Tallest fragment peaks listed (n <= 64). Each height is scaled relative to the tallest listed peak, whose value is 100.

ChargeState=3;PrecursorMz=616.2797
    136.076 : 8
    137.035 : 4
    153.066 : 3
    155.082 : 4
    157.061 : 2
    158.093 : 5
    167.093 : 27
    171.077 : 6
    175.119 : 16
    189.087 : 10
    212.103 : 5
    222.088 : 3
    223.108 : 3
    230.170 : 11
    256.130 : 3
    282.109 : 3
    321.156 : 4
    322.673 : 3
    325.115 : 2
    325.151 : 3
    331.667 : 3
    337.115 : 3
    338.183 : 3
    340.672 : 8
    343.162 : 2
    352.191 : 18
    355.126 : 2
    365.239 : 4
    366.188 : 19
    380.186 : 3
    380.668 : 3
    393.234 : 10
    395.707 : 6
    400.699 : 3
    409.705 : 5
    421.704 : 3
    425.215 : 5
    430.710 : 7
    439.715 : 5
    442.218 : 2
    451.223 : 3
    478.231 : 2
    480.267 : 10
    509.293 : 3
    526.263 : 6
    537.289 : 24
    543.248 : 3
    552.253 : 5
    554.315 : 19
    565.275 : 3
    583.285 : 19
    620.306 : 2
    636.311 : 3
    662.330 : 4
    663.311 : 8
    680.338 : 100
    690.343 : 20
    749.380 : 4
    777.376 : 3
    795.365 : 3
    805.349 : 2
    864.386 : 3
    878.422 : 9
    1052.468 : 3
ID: [TMT6plex]-YSGH[Carbamidomethyl]SM[Oxidation]SDPGTSYR (confidence 90%)
Elemental formula: C74[13C]4H116N21[15N]O28S | Calculated monoisotopic mass: 1845.8155 Da | Intensity explained: 63% | Cleavages seen: 12 of 13 | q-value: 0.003 | Measured neutral mass: 1845.817 Da | Order not fixed by the main ion series: M6-S7
Identified fragments: 680.34 -> y6 | 537.29 -> b3 | 583.29 -> y5 | 366.19 -> b4^2 | 175.12 -> y1 | 230.17 -> tag ion | 480.27 -> b2 | 189.09 -> TS internal | 393.23 -> b1 | 663.31 -> y6-NH3 | 136.08 -> imm Y | 340.67 -> y6^2 | 171.08 -> TS-H2O internal | 526.26 -> y4 | 158.09 -> y1-NH3 | 409.71 -> b5^2 | 425.22 -> y3 | 365.24 -> a1 | 662.33 -> y6-H2O | 155.08 -> PG internal | 321.16 -> y2-NH3 | 1052.47 -> b7 | 256.13 -> PGT internal | 509.29 -> a3 | 338.18 -> y2 | 565.28 -> y5-H2O | 400.70 -> b5-H2O^2 | 864.39 -> y8-H2O | 795.37 -> y7 | 331.67 -> y6-H2O^2 | 343.16 -> PGTS internal

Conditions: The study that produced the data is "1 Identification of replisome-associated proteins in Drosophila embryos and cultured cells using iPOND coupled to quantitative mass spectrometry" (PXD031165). Sample: Drosophila melanogaster. Recorded for this sample: extract: iPOND streptavidin pull-down of EdU-labelled nascent chromatin; multiplexed conditions: EdU pulse and thymidine chase replicates. enzyme=trypsin. Fragmentation | HCD.